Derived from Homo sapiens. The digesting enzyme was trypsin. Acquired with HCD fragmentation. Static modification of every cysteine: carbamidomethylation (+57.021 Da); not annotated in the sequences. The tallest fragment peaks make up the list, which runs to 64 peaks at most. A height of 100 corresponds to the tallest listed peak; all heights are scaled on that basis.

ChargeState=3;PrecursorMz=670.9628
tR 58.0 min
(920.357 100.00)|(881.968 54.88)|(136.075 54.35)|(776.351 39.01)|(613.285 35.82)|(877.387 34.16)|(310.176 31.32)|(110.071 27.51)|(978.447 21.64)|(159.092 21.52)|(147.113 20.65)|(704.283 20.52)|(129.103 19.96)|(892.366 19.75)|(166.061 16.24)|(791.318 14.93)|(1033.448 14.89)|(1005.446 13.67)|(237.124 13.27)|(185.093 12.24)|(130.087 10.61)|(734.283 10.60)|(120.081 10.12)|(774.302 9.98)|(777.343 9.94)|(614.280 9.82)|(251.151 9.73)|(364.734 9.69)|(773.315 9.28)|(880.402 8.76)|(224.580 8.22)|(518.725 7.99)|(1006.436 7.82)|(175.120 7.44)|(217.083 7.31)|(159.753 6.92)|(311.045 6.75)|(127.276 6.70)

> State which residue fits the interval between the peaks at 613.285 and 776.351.
The gap amounts to 163.066; the matching residue is tyrosine (Y) at residue mass 163.063.

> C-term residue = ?
The residue is lysine (K).

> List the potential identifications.
WMRDDSELTTYSSEYK [high, 99%]

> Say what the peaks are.
| m/z | ion |
|---|---|
| 129.103 | y(1)-H2O |
| 130.087 | y(1)-NH3 |
| 136.075 | immonium Y |
| 147.113 | y(1) |
| 159.092 | immonium W |
| 217.083 | internal SE |
| 310.176 | y(2) |
| 613.285 | y(5) |
| 704.283 | b(5) |
| 773.315 | b(6)-H2O |
| 774.302 | b(6)-NH3 |
| 776.351 | y(6) |
| 791.318 | b(6) |
| 877.387 | y(7) |
| 892.366 | a(7) |
| 920.357 | b(7) |
| 978.447 | y(8) |
| 1005.446 | a(8) |
| 1033.448 | b(8) |

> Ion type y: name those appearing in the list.
y1, y2, y5, y6, y7 and y8.

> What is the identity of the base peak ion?
m/z 920.357 is due to b(7), that is, the first 7 residues (WMRDDSE), charge 1+.